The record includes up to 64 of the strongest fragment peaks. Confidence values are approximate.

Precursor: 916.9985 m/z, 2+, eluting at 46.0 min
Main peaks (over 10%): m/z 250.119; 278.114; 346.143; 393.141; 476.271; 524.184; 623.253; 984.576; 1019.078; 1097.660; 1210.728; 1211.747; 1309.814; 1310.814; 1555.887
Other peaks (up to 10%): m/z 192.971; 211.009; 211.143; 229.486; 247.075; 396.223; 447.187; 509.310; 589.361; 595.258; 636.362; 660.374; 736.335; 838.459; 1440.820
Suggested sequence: NYDMVILPINALSELK
How sure: 99%
Mods: none | Precursor mass error: +3.9 ppm | Observed mass: 1831.982 Da
Peak assignments:
984.58  y9+
393.14  b3+
278.11  b2+
1097.66  y10+
250.12  a2+
524.18  b4+
623.25  b5+
1310.81  y12+ isotope
1309.81  y12+
346.14  internal DMV
476.27  y4+
1555.89  y14+
396.22  internal PINA
595.26  a5+
509.31  internal PINAL
589.36  y5+
247.08  internal DM
736.34  b6+
211.14  internal LP

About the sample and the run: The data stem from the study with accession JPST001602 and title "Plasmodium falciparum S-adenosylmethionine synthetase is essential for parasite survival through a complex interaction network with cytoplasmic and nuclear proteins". Conditions of this sample: organism: Plasmodium falciparum; strain: NF54; extract: streptavidin pull-down of biotinylated proteins; method: nanoLC-MS/MS Orbitrap Exploris 480 DDA positive mode. Proteolysis was carried out with trypsin. Fragmentation used: HCD.